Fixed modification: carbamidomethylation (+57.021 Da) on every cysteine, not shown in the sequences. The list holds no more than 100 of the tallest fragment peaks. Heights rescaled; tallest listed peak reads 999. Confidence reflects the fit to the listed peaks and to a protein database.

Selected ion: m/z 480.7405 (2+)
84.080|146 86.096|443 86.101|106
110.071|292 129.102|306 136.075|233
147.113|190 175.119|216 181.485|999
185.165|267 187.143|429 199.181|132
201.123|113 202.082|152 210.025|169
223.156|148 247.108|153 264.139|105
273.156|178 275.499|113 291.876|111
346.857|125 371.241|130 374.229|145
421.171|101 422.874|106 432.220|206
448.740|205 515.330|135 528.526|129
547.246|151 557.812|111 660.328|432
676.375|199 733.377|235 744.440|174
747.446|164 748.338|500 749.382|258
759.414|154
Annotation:
y1 175.119
y4 432.220
y5 547.246
y6 660.328
b3 202.082
L/I immonium 86.096
Assignment: SGGVLDAADR
Estimated confidence: 99%
Alternative assignments: n/a
Chemical formula: C38H65N13O16
Explained intensity: 18%
Cleavages seen: 5 of 9
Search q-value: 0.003
Source protein: Acyl-coenzyme A diphosphatase NUDT19 (NUDT19, A8MXV4)
Residues: 63-72
Neutral mass: 959.466 Da
Order not fixed by the main ion series: S1-G3, A7-D9

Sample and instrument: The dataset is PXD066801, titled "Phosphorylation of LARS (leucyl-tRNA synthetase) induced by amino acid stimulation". Species sampled: Homo sapiens. The sample: strain: HEK293T; material: cells; genotype: overexpression of FLAG-tagged LARS; extract: anti-FLAG affinity purification, in-gel digest of LARS band. Peptides were generated by digestion with trypsin. What were the spectra measured on? Orbitrap Eclipse.